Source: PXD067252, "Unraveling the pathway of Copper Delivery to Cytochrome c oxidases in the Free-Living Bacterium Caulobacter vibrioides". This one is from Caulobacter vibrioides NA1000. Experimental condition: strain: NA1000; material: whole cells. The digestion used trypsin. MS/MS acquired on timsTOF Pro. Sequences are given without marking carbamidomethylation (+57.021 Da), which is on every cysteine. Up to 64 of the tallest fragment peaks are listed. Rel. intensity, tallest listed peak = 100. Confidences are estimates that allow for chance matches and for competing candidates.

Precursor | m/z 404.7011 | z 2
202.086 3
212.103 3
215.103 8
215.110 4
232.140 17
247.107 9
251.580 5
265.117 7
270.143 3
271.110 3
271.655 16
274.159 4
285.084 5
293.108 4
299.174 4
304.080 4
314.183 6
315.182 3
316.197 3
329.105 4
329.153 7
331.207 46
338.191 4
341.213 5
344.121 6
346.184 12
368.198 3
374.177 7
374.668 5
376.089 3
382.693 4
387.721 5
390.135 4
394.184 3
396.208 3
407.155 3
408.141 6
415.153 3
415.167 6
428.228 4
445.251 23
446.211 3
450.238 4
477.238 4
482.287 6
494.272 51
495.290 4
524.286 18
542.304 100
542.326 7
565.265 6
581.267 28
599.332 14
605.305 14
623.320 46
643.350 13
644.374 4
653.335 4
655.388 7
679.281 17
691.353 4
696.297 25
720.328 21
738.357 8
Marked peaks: {"y2-NH3": 215.110, "y2": 232.140, "y3-NH3": 314.183, "y3": 331.207, "NEY internal": 407.155, "y4-NH3": 477.238, "y4": 494.272, "y5-H2O": 605.305, "y5": 623.320, "y6-NH3": 720.328}
Possible identities:
* ANEYVGR (confidence 98%)
PTMs: none | Formula: C34H53N11O12 | Calculated monoisotopic mass: 807.3875 Da | Precursor error: +0.2 ppm | Share of listed intensity explained: 31% | Backbone bonds with an ion: 4 of 6 | Order not fixed by the main ion series: A1-N2, G6-R7